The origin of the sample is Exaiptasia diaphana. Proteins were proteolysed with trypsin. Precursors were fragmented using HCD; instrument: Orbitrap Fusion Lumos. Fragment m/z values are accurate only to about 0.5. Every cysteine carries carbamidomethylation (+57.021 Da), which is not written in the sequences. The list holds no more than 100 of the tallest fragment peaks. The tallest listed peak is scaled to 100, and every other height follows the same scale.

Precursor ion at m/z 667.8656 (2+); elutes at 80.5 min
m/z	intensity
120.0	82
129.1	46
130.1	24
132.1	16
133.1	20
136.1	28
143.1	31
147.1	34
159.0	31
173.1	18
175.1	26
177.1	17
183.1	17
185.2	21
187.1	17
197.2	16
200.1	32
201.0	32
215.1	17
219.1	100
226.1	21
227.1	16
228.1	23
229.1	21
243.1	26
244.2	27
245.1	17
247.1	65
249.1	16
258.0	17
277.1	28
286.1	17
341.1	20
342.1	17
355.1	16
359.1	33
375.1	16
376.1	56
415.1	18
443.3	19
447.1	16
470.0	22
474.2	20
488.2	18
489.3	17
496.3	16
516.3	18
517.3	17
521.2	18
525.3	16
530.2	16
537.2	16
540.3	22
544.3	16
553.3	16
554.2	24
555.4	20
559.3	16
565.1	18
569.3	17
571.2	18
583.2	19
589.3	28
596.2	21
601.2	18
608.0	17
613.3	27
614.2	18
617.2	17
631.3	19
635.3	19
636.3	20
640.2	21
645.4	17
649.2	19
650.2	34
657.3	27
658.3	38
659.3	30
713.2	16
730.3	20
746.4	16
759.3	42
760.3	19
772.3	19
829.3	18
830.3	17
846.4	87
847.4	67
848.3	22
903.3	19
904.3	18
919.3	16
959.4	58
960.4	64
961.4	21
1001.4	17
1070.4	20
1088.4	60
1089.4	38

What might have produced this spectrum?
VFELSGIDDLVK (0.99)

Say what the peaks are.
120.0 F immonium; 129.1 y(1)-H2O+; 147.1 y(1)+; 219.1 a(2)+; 228.1 y(2)-H2O+; 247.1 b(2)+; 359.1 y(3)+; 376.1 b(3)+; 474.2 y(4)+; 571.2 y(5)-H2O+; 589.3 y(5)+; 746.4 b(7)+; 759.3 y(7)+; 760.3 y(7)+ iso1; 829.3 y(8)-NH3+; 846.4 y(8)+; 959.4 y(9)+; 1088.4 y(10)+

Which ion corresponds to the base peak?
mz=219.1; ion=a(2)+; description=the first 2 residues (VF), charge 1+, minus CO

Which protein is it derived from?
VWFA domain-containing protein (A0A913YMP6), residues 245 to 256; number of other genes with the same peptide: 1.